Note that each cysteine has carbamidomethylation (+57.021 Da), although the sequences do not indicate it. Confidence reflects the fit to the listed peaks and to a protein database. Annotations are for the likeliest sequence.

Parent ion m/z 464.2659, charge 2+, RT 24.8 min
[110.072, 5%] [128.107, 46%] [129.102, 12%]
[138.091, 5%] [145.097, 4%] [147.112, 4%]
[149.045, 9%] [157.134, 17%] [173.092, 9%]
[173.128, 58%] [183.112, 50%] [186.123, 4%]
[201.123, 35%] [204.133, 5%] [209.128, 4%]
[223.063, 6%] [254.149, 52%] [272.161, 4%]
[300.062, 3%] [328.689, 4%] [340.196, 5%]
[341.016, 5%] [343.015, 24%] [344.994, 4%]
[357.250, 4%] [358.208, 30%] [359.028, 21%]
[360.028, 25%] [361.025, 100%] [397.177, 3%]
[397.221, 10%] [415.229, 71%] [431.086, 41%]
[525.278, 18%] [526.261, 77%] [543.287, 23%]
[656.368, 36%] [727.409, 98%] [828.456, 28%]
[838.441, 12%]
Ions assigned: 147.112 y1+ +K, 204.133 y2+ +G, 358.208 y4+ +PG, 415.229 y5+ +G, 543.287 y6+ +Q, 656.368 y7+ +I, 328.689 y7++, 727.409 y8+ +A, 828.456 y9+ +T, 201.123 b2+ +VT, 272.161 b3+ +A, 129.102 y1-H2O+, 186.123 y2-H2O+, 340.196 y4-H2O+, 526.261 y6-NH3+, 183.112 b2-H2O+, 254.149 b3-H2O+, 173.128 a2+, 145.097 internal TA-CO, 173.092 internal TA
Interpretation: VTAIQGPGGK - 0.99
Mods: none | Error: -1.4 ppm | Bonds covered: 8 of 9 | Neutral mass: 926.517 Da | Order not fixed by the main ion series: P7-G8

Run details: The sample comes from Homo sapiens. Note that fragmentation was by HCD.